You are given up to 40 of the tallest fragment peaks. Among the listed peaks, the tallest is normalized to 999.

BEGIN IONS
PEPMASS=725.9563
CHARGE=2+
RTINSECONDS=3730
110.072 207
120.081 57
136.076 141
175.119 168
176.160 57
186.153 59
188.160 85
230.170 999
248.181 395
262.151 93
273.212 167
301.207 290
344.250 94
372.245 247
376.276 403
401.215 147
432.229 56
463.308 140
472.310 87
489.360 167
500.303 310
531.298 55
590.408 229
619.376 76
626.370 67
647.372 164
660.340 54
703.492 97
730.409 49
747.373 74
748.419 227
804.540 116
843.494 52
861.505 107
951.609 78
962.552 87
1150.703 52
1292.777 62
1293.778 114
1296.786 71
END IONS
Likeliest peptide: [+229.1629]-AAQFTITLK[+229.1629]
Assignment confidence: confident
Alternative assignments: none close
Molecular formula: C62[13C]8H117N13[15N]2O17
Intensity explained: 67%
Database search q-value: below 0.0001
Measured neutral mass: 1449.898 Da
Fragment matches:
120.081 immonium F
230.170 intact tag
273.212 a(1)
301.207 b(1)
344.250 a(2)
372.245 b(2)
376.276 y(1)
472.310 a(3)
489.360 y(2)
500.303 b(3)
590.408 y(3)
619.376 a(4)
647.372 b(4)
703.492 y(4)
730.409 b(5)-H2O
748.419 b(5)
804.540 y(5)
843.494 b(6)-H2O
861.505 b(6)
951.609 y(6)
962.552 b(7)
1150.703 y(8)

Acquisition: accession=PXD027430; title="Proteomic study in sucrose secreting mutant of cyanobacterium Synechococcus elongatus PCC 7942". Organism of origin: Synechococcus elongatus PCC 7942 = FACHB-805. Protein pellets digested with trypsin in ammonium bicarbonate/trifluoroethanol after TCEP/iodoacetamide; C18 StageTip cleanup; TMT labelling, pooled, SepPak cleanup; nanoLC C18 125 min gradient; Q Exactive HF-X, top-10 HCD. Sample details: strain: PCC 7942. Peptides were generated by digestion with trypsin.